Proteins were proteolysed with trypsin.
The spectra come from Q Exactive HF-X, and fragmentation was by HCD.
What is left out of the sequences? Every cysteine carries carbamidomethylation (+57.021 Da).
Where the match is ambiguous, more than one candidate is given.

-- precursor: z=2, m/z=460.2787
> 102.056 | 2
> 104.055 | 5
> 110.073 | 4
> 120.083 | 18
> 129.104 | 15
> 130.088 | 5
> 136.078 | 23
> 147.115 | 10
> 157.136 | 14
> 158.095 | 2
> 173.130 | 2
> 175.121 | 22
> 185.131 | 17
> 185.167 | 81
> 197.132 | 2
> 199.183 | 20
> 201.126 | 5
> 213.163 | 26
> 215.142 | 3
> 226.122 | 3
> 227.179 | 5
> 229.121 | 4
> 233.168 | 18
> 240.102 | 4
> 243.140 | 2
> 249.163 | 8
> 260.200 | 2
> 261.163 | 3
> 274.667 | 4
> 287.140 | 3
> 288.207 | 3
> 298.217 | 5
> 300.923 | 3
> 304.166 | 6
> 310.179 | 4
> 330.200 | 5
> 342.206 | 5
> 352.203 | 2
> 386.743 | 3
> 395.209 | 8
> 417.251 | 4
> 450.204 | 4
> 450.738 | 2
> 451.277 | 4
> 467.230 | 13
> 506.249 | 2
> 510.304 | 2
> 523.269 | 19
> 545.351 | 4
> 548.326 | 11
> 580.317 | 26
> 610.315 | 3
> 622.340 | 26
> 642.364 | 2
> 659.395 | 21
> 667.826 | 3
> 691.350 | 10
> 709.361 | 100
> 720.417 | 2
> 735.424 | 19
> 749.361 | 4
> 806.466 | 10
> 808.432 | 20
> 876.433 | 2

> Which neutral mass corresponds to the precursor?
The m/z less the proton mass (1.00728), all multiplied by 2, is 918.543 Da.

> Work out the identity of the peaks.
y(1) 175.121; y(3) 395.209; y(4) 523.269; y(5) 622.340; y(6) 735.424; y(7) 806.466; b(2) 185.131; b(3) 298.217; y(1)-NH3 158.095; a(2) 157.136; precursor-H2O 2+ 451.277; imm(Y) 136.078

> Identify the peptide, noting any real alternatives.
LAIVQGYR [99%]
Looks chimeric with: LVELYER, 2+, precursor 461.26. Ions: b(2) 213.163; y(2) 304.166; b(3) 342.206; y(3) 467.230; y(4) 580.317; y(5) 709.361; y(6) 808.432